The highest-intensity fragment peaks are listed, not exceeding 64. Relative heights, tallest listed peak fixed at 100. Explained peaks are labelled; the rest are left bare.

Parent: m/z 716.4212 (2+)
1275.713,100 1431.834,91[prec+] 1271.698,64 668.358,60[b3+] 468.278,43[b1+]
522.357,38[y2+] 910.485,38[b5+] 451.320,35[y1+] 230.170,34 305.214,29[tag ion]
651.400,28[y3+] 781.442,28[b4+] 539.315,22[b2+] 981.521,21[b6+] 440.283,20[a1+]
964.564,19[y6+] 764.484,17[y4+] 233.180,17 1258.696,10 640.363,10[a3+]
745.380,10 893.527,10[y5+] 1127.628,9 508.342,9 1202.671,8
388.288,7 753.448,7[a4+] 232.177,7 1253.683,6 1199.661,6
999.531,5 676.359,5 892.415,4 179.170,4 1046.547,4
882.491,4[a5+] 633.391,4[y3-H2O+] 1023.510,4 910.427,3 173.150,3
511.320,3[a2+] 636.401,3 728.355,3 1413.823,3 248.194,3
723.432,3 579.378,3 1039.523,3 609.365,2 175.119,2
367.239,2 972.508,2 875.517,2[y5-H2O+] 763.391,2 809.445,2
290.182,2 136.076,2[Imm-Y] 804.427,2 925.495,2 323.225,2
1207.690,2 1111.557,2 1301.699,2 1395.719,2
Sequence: [+304.2071]-YAEIEAK[+304.2071]
Probability: 0.99
Formula: C53[13C]14H108N10[15N]4O19
Monoisotopic mass: 1430.8266 Da
Precursor error: +0.9 ppm
Intensity explained: 59%
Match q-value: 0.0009
Taxon: Python bivittatus
Order taken from the database: none

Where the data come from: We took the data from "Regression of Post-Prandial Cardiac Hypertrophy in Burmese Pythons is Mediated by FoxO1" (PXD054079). Species of origin: Python bivittatus. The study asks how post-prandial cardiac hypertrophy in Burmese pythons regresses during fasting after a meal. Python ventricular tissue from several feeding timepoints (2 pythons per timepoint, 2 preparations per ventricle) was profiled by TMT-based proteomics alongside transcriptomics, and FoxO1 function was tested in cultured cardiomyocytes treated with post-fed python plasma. Experimental condition: material: heart ventricle tissue; mixed: pooled feeding timepoints (TMT multiplex). The protease used was trypsin. The measurements were made on Q Exactive HF-X. Where isotope peaks gave a fragment's charge, it was converted to its singly charged m/z.